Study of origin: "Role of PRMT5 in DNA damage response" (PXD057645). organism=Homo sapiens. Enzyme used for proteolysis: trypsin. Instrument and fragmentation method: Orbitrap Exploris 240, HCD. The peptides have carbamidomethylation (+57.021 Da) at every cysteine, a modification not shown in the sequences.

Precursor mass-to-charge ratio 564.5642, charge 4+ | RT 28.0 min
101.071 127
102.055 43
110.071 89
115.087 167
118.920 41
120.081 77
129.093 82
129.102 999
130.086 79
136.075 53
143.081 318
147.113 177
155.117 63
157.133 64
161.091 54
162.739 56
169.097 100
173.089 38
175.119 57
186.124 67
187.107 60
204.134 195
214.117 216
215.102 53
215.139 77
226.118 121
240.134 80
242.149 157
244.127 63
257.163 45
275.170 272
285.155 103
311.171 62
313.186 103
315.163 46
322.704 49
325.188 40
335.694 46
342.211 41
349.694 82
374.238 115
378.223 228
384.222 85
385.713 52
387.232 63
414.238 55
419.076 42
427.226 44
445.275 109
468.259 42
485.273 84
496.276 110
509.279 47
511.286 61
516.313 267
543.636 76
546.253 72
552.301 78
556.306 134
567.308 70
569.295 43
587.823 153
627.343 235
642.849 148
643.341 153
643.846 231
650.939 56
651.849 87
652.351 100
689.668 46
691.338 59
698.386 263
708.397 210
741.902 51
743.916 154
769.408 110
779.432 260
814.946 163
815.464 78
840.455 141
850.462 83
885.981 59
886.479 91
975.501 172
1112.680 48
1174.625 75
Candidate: VDKAAAAAAALQAKSDEKAAVAGK
Confidence: 99%
Other candidates: -
Modified residues: none
Error: -0.2 ppm
Share of listed intensity explained: 81%
Bond coverage: 20 of 23
Precursor neutral mass: 2254.228 Da
Labelled peaks:
129.102	y1-H2O
143.081	internal-AA
275.170	y3
516.313	y6
698.386	b8
779.432	y16^2+
627.343	b7
643.846	y13-NH3^2+ M+1
378.223	y8-H2O^2+
214.117	internal-AAA
708.397	y14^2+
204.134	y2
147.113	y1
975.501	y10
115.087	internal-AA-CO
814.946	y17^2+
242.149	internal-LQ
743.916	y15^2+
587.823	y12^2+
643.341	y13-NH3^2+
642.849	y13-H2O^2+
840.455	b10
556.306	b6
101.071	Q immonium
374.238	y4
496.276	y15^3+
769.408	b9
445.275	y5
313.186	internal-ALQ
285.155	internal-AAAA
652.351	y13^2+ M+1
886.479	y19^2+ M+1
651.849	y13^2+
384.222	internal-AALQ
485.273	b5
850.462	y18^2+
349.694	b8^2+
130.086	y1-NH3
552.301	y11^2+
543.636	y17^3+
1174.625	y12
567.308	y18^3+
186.124	y2-H2O
244.127	internal-DK
387.232	y8^2+
187.107	a2
885.981	y19^2+
414.238	b4
215.102	b2
741.902	b16^2+
322.704	y7^2+
315.163	internal-DKA
102.055	E immonium
342.211	internal-KAAA
325.188	b3-H2O